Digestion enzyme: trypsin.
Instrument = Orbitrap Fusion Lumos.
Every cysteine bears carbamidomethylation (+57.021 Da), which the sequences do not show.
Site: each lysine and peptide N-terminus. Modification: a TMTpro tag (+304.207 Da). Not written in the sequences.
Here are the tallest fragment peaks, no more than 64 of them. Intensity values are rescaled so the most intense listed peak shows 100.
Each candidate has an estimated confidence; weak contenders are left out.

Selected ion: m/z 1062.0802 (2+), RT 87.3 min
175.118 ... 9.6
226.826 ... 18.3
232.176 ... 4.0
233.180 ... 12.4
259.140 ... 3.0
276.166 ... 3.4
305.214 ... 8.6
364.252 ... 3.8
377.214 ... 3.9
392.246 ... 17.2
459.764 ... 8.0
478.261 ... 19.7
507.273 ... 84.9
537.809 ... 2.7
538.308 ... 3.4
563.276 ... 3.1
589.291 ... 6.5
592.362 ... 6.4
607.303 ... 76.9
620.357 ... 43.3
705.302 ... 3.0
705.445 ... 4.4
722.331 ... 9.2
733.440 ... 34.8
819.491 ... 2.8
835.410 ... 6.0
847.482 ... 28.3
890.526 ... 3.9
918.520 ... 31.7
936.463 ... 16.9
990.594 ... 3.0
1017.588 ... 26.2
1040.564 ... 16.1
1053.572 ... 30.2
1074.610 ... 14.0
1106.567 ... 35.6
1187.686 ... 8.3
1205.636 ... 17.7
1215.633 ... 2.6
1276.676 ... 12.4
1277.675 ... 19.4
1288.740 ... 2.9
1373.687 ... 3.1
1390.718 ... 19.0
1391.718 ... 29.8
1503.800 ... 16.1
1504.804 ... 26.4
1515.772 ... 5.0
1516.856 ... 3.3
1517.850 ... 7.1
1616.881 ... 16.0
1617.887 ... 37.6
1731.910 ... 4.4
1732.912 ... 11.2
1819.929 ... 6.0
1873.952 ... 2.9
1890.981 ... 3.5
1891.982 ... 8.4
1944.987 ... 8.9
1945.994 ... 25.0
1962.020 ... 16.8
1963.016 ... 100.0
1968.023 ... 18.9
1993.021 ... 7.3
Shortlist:
- SDILNAVGITLDETTTR [0.99]
Mods: only the fixed ones
Molecular formula: C84[13C]7H156N22[15N]2O33
Calculated mass: 2122.1442 Da
Precursor mass error: +0.8 ppm
Matched intensity: 68%
Backbone bonds with an ion: 16 of 16
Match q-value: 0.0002
Measured neutral mass: 2122.146 Da
Peak assignments: 507.273 b2, 607.303 y5, 620.357 b3, 1106.567 y10, 733.440 b4, 918.520 b6, 1053.572 precursor-NH3²⁺, 1391.718 y13 M+1, 847.482 b5, 1504.804 y14 M+1, 1017.588 b7, 478.261 y4, 1277.675 y12 M+1, 1390.718 y13, 1205.636 y11, 392.246 b1, 936.463 y8, 1503.800 y14, 1616.881 y15, 1074.610 b8, 1276.676 y12, 175.118 y1, 722.331 y6, 305.214 cleaved tag, 1187.686 b9, 589.291 y5-H2O, 592.362 a3, 835.410 y7, 1731.910 y16, 705.445 a4, 890.526 a6, 377.214 y3, 364.252 a1, 276.166 y2, 1516.856 b12, 1373.687 y13-NH3, 259.140 y2-NH3, 705.302 y6-NH3, 1288.740 b10, 819.491 a5